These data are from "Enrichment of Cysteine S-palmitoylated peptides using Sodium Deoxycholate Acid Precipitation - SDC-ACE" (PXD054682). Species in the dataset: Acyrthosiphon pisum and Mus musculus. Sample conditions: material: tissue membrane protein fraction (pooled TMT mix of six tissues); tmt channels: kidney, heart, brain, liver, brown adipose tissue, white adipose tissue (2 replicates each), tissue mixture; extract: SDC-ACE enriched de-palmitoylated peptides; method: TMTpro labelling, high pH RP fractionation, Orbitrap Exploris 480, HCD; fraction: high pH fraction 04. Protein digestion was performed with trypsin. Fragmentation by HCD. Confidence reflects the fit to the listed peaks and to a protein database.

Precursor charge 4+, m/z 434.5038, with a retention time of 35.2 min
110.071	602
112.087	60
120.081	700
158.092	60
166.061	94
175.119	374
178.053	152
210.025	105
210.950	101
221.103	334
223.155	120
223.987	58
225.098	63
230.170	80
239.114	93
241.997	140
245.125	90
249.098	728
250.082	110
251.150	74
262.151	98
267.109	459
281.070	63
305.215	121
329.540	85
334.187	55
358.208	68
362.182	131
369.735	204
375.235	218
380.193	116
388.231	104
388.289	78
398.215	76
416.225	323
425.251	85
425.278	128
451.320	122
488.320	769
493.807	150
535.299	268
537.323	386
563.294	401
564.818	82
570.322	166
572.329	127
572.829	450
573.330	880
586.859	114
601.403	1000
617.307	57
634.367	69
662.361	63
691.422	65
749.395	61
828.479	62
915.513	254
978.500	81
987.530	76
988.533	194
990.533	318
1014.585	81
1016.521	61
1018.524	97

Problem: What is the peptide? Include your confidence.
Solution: RASTFVSHEK[+304.2071]LR, secure, 99%

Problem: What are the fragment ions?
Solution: H immonium at 110.071; R-NH3 immonium at 112.087; F immonium at 120.081; b_3++ at 158.092; y_1 at 175.119; cleaved tag at 305.215; y_5+++ at 329.540; a_4 at 388.231; b_4-H2O at 398.215; b_4 at 416.225; y_4++ at 425.278; y_5++ at 493.807; a_5 at 535.299; y_6++ at 537.323; b_5 at 563.294; y_7++ at 586.859; a_6 at 634.367; b_6 at 662.361; b_7 at 749.395

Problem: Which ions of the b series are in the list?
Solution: b3, b4, b5, b6 and b7.